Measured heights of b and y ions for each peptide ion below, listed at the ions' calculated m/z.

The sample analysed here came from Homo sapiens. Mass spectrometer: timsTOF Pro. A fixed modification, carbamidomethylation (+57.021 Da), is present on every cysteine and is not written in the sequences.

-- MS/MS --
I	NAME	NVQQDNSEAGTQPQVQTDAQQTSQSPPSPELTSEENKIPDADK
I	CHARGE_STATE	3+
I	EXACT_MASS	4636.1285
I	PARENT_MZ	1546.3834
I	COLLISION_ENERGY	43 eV
peak_mz | Int. | label
---: | ---: | ---:
545.257 | 74 | y5
699.306 | 9 | b6
786.436 | 49 | y7
900.479 | 100 | y8
915.380 | 8 | b8
983.984 | 54 | y18++
1313.628 | 30 | y24++

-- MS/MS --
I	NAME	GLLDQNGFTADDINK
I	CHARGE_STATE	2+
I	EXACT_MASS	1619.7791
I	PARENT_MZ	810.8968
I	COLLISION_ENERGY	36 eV
peak_mz | Int. | label
---: | ---: | ---:
261.156 | 18 | y2
284.197 | 100 | b3
374.240 | 57 | y3
399.224 | 30 | b4
489.267 | 55 | y4
604.294 | 67 | y5
641.325 | 41 | b6
675.331 | 70 | y6
698.347 | 50 | b7
776.378 | 26 | y7
845.415 | 6 | b8
946.463 | 22 | b9
980.468 | 95 | y9
1094.511 | 20 | y10
1132.527 | 38 | b11
1222.570 | 8 | y11
1337.597 | 38 | y12

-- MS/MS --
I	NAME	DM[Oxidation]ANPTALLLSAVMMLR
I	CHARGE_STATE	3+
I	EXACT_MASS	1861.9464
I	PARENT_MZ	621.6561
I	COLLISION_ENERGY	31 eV
peak_mz | Int. | label
---: | ---: | ---:
419.243 | 88 | y3
448.150 | 59 | b4
550.284 | 9 | y4
649.352 | 93 | y5
717.287 | 90 | b7
720.390 | 67 | y6
807.422 | 60 | y7
830.371 | 73 | b8
920.506 | 70 | y8
943.455 | 100 | b9
1033.590 | 29 | y9

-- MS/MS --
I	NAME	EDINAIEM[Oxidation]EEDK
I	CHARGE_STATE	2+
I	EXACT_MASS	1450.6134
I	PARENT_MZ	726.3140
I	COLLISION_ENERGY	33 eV
peak_mz | Int. | label
---: | ---: | ---:
245.077 | 41 | b2
358.161 | 100 | b3
520.225 | 67 | y4
543.241 | 38 | b5
656.325 | 67 | b6
667.260 | 64 | y5
796.303 | 88 | y6
909.387 | 85 | y7
980.424 | 39 | y8